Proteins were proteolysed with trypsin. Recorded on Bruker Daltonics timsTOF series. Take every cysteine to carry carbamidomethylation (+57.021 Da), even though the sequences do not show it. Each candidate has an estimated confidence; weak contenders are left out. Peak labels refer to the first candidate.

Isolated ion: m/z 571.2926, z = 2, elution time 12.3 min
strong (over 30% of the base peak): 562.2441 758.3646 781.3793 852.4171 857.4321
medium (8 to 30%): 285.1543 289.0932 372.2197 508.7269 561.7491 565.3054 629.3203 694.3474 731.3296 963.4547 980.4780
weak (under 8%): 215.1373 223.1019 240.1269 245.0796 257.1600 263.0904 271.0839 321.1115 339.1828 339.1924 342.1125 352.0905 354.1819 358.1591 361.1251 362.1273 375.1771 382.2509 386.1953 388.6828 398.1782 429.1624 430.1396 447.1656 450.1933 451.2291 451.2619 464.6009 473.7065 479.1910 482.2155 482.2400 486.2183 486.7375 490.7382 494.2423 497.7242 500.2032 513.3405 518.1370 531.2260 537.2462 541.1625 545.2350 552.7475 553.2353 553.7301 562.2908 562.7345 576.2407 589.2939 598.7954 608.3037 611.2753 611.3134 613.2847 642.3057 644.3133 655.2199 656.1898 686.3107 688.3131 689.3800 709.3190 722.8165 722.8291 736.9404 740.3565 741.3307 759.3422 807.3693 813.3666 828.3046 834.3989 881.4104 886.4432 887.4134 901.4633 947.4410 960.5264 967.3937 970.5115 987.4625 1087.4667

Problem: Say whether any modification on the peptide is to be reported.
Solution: The answer is no.

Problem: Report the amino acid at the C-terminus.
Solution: K, that is, lysine.

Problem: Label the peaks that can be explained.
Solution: 257.16 (a3+); 285.15 (b3+); 358.16 (int(VEE)); 372.22 (y3+); 486.22 (int(VEEQ)); 562.29 (p-H2O++); 611.31 (y5-H2O+); 629.32 (y5+); 642.31 (b6+); 740.36 (y6-H2O+); 741.33 (y6-NH3+); 758.36 (y6+); 857.43 (y7+); 970.51 (y8+)

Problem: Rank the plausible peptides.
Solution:
1. GNIVEEQPQK: 99%

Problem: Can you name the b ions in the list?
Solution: b3 and b6.

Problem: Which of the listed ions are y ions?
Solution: y3, y5, y6, y7 and y8.

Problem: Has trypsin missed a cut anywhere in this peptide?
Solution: Zero.

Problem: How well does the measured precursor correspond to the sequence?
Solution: The calculated m/z is 571.2960, so the error is -6.0 ppm.